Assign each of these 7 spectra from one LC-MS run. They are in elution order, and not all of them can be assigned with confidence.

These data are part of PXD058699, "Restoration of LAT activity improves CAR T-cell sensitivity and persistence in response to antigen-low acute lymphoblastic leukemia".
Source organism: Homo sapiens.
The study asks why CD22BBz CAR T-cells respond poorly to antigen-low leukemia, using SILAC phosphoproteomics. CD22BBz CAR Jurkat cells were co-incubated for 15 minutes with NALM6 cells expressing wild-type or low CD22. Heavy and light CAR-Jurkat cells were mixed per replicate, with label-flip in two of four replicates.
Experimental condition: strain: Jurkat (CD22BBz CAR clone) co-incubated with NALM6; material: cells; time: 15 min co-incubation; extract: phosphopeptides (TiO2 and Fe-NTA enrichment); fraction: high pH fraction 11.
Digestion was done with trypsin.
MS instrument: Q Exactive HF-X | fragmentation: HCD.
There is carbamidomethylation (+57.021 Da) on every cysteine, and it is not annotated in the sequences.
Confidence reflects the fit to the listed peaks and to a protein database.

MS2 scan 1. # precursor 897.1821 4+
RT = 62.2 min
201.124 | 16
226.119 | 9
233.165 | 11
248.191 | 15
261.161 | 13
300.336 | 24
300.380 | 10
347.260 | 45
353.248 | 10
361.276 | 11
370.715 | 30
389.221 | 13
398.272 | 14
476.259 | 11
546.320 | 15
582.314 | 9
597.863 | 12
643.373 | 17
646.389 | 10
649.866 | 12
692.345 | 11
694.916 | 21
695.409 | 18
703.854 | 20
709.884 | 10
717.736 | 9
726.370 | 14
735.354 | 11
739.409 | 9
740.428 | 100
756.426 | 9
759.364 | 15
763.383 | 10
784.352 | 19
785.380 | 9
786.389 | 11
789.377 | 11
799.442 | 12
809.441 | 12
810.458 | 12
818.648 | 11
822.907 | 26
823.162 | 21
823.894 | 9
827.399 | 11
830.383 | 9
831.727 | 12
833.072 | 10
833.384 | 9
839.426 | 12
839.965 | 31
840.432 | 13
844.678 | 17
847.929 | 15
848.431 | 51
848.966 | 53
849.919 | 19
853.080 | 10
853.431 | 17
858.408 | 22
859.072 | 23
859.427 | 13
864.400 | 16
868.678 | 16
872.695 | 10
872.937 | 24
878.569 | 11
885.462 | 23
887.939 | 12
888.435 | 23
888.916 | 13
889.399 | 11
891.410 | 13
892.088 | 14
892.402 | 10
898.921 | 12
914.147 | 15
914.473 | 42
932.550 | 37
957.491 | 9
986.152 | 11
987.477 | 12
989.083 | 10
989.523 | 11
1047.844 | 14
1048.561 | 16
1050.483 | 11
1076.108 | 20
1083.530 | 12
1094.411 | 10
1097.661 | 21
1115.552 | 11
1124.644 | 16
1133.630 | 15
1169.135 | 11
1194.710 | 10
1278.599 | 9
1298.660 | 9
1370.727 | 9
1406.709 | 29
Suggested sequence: LSFS(ph)DSESDNSADSSLPSR(+6)EPPPPQK(+4)PPPPNSK(+4)
Posterior probability: 40%
Next best: LSFSDS(ph)ESDNSADSSLPSR(+6)EPPPPQK(+4)PPPPNSK(+4) (25%); LSFSDSES(ph)DNSADSSLPSR(+6)EPPPPQK(+4)PPPPNSK(+4) (15%); LSFSDSESDNS(ph)ADSSLPSR(+6)EPPPPQK(+4)PPPPNSK(+4) (10%)
From protein: Protein ENL (MLLT1, Q03111)
Peak identities (top candidate): 201.12 b2 | 370.72 y7++ | 389.22 internal PPPP | 476.26 internal PSR(+6)E | 546.32 y5 | 597.86 y11++ | 643.37 y6 | 646.39 y12++ | 694.92 y13++ | 717.74 y20+++ | 740.43 y7 | 872.70 precursor-H3PO4++++ | 914.15 y26+++ | 932.55 y17++ | 986.15 y28+++ | 989.08 y18++ | 1050.48 b20-H3PO4++ | 1076.11 y20++ | 1097.66 y10 | 1124.64 y21-H2O++ | 1133.63 y21++ | 1169.14 y22++ | 1194.71 y11 | 1370.73 y26++

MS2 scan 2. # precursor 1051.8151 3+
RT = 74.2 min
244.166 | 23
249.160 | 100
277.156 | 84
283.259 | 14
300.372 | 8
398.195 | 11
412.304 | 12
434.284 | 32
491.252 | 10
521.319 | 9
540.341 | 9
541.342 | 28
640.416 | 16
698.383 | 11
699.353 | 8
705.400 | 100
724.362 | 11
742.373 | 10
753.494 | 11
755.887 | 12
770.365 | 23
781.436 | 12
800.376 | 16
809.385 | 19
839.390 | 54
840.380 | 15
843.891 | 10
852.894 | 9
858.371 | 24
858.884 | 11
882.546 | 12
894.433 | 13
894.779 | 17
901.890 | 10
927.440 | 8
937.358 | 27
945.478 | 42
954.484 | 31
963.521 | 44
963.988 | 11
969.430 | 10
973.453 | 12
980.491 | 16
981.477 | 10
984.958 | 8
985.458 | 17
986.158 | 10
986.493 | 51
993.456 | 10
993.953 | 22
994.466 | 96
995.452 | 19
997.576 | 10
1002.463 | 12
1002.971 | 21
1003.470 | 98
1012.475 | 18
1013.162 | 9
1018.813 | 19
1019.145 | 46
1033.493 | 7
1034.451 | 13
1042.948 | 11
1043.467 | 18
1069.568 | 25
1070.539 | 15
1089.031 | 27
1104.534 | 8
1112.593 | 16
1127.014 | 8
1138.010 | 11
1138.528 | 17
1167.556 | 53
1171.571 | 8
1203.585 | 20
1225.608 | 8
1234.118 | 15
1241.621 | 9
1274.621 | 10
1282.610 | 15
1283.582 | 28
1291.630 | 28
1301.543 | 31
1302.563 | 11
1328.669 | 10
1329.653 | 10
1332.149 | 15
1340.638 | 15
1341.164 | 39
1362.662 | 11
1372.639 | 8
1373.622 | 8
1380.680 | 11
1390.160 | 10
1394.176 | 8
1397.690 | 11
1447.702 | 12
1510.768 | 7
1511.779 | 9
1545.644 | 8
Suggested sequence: YLVDGTK(+4)PNAGS(ph)EEIS(ph)SEDDELVEEK(+4)K(+4)
Posterior probability: 90%
Next best: none found
From protein: Protein AATF (AATF, Q9NY61)
Peak identities: 249.16 a2 | 277.16 b2 | 283.26 y2 | 412.30 y3 | 491.25 b4 | 541.34 y4 | 640.42 y5 | 699.35 y12-H3PO4++ | 724.36 b14-H3PO4++ | 753.49 y6 | 755.89 y13-H3PO4++ | 781.44 b7 | 882.55 y7 | 997.58 y8 | 1019.15 precursor-H3PO4+++ | 1112.59 y9 | 1138.01 y20-H3PO4++ | 1241.62 y10 | 1328.67 y11 | 1340.64 y24-H3PO4++ | 1390.16 y25-H3PO4++ | 1397.69 y12-H3PO4 | 1447.70 b14-H3PO4 | 1510.77 y13-H3PO4 | 1511.78 y13-H3PO4 M+1

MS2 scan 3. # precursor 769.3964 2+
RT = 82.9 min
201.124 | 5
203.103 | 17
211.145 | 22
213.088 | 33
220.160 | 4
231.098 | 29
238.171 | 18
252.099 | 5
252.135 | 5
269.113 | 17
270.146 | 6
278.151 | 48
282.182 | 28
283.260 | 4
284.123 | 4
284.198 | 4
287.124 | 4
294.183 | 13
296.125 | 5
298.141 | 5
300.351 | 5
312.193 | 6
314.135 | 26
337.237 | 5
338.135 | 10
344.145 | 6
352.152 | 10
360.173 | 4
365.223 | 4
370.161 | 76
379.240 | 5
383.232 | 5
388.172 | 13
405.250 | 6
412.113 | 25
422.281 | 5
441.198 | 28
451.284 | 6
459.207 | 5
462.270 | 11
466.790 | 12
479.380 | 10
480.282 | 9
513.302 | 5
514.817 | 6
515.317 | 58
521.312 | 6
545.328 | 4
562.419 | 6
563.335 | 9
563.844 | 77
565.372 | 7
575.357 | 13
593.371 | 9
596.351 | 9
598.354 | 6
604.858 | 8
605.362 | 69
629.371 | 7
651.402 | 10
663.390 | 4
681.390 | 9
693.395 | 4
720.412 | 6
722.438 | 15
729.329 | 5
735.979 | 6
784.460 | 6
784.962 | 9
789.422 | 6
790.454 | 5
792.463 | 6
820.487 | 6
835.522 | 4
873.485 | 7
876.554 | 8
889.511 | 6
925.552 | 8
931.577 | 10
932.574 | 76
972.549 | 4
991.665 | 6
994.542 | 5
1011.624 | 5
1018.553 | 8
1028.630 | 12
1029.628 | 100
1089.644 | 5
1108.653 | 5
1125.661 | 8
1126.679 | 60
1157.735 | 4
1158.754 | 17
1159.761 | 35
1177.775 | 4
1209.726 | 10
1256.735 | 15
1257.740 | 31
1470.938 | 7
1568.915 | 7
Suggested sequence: TET(ph)PPPLASLNVSK(+4)
Posterior probability: 99%
Next best: none found
From protein: Protein LSM12 (LSM12, Q3MHD2)
Peak identities: 201.12 internal SL | 203.10 a2 | 211.15 internal PL | 213.09 b2-H2O | 220.16 y2-H2O | 231.10 b2 | 238.17 y2 | 282.18 internal PLA | 314.14 b3-H3PO4 | 337.24 y3 | 405.25 internal PPPL | 412.11 b3 | 451.28 y4 | 466.79 y9++ | 515.32 y10++ | 563.84 y11++ | 605.36 y12-H3PO4++ | 651.40 y6 | 720.41 precursor-H3PO4++ | 722.44 y7 | 789.42 b8-H3PO4 | 835.52 y8 | 932.57 y9 | 1011.62 y10-H2O | 1029.63 y10 | 1126.68 y11 | 1209.73 y12-H3PO4

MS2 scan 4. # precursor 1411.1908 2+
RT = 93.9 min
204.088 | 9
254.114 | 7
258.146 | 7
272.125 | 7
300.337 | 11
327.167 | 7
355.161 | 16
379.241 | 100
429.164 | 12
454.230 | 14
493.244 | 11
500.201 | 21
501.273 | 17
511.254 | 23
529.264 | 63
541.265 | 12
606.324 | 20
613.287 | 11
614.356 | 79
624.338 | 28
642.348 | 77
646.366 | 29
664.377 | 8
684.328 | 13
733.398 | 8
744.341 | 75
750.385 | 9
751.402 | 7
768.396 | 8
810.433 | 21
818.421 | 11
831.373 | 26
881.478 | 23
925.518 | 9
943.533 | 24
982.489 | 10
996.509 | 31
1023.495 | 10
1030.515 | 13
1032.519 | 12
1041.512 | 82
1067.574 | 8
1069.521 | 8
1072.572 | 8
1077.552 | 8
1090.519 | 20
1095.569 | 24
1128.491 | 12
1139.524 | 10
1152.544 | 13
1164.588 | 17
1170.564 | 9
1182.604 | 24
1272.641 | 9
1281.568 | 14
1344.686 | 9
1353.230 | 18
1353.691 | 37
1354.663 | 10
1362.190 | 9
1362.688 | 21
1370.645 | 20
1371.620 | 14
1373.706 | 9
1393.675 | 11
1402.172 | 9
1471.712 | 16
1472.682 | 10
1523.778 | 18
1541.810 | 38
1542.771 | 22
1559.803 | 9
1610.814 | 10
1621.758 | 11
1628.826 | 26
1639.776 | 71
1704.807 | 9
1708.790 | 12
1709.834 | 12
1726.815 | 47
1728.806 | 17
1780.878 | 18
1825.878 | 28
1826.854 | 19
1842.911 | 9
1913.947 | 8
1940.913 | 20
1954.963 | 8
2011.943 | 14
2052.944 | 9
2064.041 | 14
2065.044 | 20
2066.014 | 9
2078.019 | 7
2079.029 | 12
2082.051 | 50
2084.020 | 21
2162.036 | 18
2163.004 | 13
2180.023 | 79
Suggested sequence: LPSSSGLPAADVSPATAEEPLSPST(ph)PTR(+6)
Posterior probability: 80%
Next best: LPSSSGLPAADVSPATAEEPLSPS(ph)TPTR(+6) (20%)
From protein: Zinc finger ZZ-type and EF-hand domain-containing protein 1 (ZZEF1, O43149)
Peak identities (top candidate): 254.11 internal PSS-H2O | 258.15 internal SGL | 272.13 internal PSS | 355.16 internal PAAD | 379.24 y3 | 454.23 b5-H2O | 511.25 b6-H2O | 529.26 b6 | 541.27 internal PAADVS | 614.36 a7 | 624.34 b7-H2O | 642.35 b7 | 646.37 y6-H3PO4 | 733.40 y7-H3PO4 | 744.34 y6 | 810.43 b9 | 831.37 y7 | 881.48 b10 | 943.53 y9-H3PO4 | 996.51 b11 | 1023.50 y9-H2O | 1041.51 y9 | 1067.57 a12 | 1072.57 y10-H3PO4 | 1077.55 b12-H2O | 1090.52 y21++ | 1095.57 b12 | 1152.54 y10-H2O | 1164.59 b13-H2O | 1170.56 y10 | 1182.60 b13 | 1362.19 precursor-H3PO4++ | 1362.69 precursor-H3PO4++ M+1 | 1370.65 y12 | 1373.71 y13-H3PO4 | 1402.17 precursor-H2O++ | 1541.81 y15-H3PO4 | 1621.76 y15-H2O | 1628.83 y16-H3PO4 | 1639.78 y15 | 1708.79 y16-H2O | 1726.82 y16 | 1780.88 b19 | 1825.88 y17 | 1842.91 y18-H3PO4 | 1913.95 y19-H3PO4 | 1940.91 y18 | 2011.94 y19 | 2078.02 b22 | 2079.03 b22 M+1 | 2082.05 y21-H3PO4 | 2162.04 y21-H2O | 2163.00 y21-NH3 | 2180.02 y21

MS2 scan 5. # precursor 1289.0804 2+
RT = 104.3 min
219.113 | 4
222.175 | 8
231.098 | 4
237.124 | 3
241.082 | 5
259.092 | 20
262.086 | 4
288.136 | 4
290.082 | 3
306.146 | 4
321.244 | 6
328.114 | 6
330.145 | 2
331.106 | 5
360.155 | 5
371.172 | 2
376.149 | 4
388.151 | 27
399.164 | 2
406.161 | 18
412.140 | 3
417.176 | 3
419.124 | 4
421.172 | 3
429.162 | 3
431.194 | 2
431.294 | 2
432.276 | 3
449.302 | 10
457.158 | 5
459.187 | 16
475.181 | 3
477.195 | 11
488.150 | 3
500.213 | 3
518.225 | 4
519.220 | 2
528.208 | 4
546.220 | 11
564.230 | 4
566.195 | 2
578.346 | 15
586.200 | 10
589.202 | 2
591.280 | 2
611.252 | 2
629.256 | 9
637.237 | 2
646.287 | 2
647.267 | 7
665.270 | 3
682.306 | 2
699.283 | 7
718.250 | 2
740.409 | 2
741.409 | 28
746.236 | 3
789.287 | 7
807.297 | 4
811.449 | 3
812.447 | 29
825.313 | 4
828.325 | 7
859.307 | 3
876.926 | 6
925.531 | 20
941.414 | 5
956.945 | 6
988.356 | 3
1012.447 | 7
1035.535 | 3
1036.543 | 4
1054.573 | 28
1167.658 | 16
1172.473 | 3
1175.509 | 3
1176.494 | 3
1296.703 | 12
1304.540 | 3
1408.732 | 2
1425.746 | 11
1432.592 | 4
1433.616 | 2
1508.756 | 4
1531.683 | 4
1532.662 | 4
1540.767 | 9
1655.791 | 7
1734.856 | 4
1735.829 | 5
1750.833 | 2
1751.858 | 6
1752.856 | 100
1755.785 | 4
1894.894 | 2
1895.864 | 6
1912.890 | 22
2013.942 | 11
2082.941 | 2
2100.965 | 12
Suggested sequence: EEFASTCPDDEEIELAYEQVAK(+4)
Posterior probability: 99%
Next best: none found
From protein: Chloride intracellular channel protein 1 (CLIC1, O00299)
Peak identities: 219.11 internal FA | 222.18 y2 | 231.10 a2 | 241.08 b2-H2O | 259.09 b2 | 262.09 internal TC | 288.14 internal FAS-H2O | 306.15 internal FAS | 321.24 y3 | 328.11 internal PDD | 388.15 b3-H2O | 406.16 b3 | 421.17 internal YEQ | 431.29 y4-H2O | 432.28 y4-NH3 | 449.30 y4 | 457.16 internal PDDE | 459.19 b4-H2O | 477.20 b4 | 546.22 b5-H2O | 564.23 b5 | 578.35 y5 | 586.20 internal PDDEE | 647.27 b6-H2O | 699.28 internal PDDEEI | 741.41 y6 | 807.30 b7-H2O | 812.45 y7 | 825.31 b7 | 876.93 y15++ | 925.53 y8 | 956.95 y16++ | 1054.57 y9 | 1167.66 y10 | 1296.70 y11 | 1425.75 y12 | 1540.77 y13 | 1655.79 y14 | 1734.86 y15-H2O | 1735.83 y15-NH3 | 1752.86 y15 | 1895.86 y16-NH3 | 1912.89 y16 | 2013.94 y17 | 2082.94 y18-H2O | 2100.97 y18

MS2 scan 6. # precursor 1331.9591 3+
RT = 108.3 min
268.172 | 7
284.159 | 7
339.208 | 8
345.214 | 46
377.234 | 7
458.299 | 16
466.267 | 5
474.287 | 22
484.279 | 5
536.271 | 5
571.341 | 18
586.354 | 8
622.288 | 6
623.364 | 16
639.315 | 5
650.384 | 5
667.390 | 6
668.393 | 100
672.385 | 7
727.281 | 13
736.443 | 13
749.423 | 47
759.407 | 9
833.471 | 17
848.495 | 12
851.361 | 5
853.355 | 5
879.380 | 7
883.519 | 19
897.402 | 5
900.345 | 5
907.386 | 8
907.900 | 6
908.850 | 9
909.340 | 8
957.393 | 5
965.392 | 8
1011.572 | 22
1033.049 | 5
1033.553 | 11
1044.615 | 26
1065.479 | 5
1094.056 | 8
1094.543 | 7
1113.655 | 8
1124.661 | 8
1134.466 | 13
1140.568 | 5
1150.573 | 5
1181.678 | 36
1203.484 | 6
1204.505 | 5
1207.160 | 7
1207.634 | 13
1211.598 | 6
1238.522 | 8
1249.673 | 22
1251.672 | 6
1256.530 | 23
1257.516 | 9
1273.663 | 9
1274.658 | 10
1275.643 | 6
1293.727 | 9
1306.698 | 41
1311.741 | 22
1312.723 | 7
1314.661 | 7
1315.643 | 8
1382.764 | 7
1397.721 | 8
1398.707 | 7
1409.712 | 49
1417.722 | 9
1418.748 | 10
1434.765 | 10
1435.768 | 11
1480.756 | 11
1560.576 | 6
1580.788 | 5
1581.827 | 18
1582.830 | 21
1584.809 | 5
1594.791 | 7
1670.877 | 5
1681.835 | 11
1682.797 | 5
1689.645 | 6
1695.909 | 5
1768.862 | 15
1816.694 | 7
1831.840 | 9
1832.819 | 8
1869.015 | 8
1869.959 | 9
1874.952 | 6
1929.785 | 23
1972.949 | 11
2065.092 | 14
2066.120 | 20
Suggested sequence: TECQAHPGPSS(ph)PCAQQLPVSSLFQGPENLQPPPPEK(+4)
Posterior probability: 65%
Next best: TECQAHPGPS(ph)SPCAQQLPVSSLFQGPENLQPPPPEK(+4) (20%)
From protein: Mitogen-activated protein kinase-binding protein 1 (MAPKBP1, O60336)
Peak identities (top candidate): 377.23 y3 | 474.29 y4 | 484.28 internal PVSSL | 571.34 y5 | 650.38 y6-H2O | 668.39 y6 | 727.28 b6 | 900.35 b16-NH3++ | 908.85 b16++ | 965.39 b17++ | 1033.05 y19++ | 1033.55 y19++ M+1 | 1134.47 b11-H3PO4 | 1249.67 y11 | 1306.70 y12 | 1417.72 y13-NH3 | 1434.77 y13 | 1435.77 y13 M+1 | 1560.58 b14 | 1581.83 y14 | 1582.83 y14 M+1 | 1816.69 b16 | 1929.79 b17 | 2065.09 y19

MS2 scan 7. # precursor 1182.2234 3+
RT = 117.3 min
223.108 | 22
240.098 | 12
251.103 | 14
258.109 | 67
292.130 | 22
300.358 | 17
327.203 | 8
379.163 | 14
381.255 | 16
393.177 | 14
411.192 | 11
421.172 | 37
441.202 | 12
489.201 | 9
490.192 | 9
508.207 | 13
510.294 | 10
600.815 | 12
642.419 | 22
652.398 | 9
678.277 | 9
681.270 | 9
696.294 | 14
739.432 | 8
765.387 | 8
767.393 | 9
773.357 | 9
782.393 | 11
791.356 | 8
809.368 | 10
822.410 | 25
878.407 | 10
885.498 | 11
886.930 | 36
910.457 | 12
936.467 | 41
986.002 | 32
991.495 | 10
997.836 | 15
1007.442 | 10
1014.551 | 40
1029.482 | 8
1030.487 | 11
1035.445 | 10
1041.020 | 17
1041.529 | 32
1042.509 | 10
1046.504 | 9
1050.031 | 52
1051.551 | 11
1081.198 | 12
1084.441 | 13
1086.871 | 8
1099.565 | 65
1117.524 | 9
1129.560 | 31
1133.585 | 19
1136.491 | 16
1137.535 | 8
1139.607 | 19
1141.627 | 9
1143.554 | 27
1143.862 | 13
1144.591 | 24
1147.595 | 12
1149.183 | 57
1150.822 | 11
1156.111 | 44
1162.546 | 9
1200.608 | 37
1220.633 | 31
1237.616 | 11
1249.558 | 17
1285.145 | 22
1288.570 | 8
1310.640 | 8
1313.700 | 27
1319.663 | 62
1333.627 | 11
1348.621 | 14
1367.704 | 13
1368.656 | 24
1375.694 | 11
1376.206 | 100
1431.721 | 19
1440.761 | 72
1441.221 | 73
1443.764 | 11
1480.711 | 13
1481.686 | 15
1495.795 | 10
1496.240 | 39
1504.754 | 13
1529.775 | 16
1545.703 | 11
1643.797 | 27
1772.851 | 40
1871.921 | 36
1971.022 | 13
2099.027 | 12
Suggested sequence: STSYQELS(ph)EELVQVVENSELADEQDK(+4)ETVR(+6)
Posterior probability: 99%
Next best: none found
From protein: Proton-activated chloride channel (PACC1, Q9H813)
Peak identities: 223.11 internal SY-CO | 251.10 internal SY | 258.11 b3-H2O | 292.13 internal YQ | 327.20 internal VQV | 379.16 internal SYQ | 381.26 y3 | 421.17 b4-H2O | 508.21 internal SYQE | 510.29 y4 | 600.82 y10++ | 642.42 y5 | 678.28 b6-H2O | 696.29 b6 | 739.43 y6-H2O | 765.39 y13++ | 791.36 b7-H2O | 809.37 b7 | 822.41 y14++ | 878.41 y15-NH3++ | 885.50 y7 | 886.93 y15++ | 936.47 y16++ | 986.00 y17++ | 1007.44 b9-H3PO4 | 1014.55 y8 | 1041.02 y18-H2O++ | 1041.53 y18-NH3++ | 1050.03 y18++ | 1099.57 y19++ | 1129.56 y9 | 1136.49 b10-H3PO4 | 1147.60 y20-NH3++ | 1156.11 y20++ | 1200.61 y10 | 1220.63 y21++ | 1249.56 b11-H3PO4 | 1285.15 y22++ | 1313.70 y11 | 1319.66 y23-H3PO4++ | 1348.62 b12-H3PO4 | 1368.66 y23++ | 1376.21 y24-H3PO4++ | 1480.71 y25-H2O++ | 1504.75 y26-H3PO4++ | 1529.78 y13 | 1643.80 y14 | 1772.85 y15 | 1871.92 y16 | 1971.02 y17 | 2099.03 y18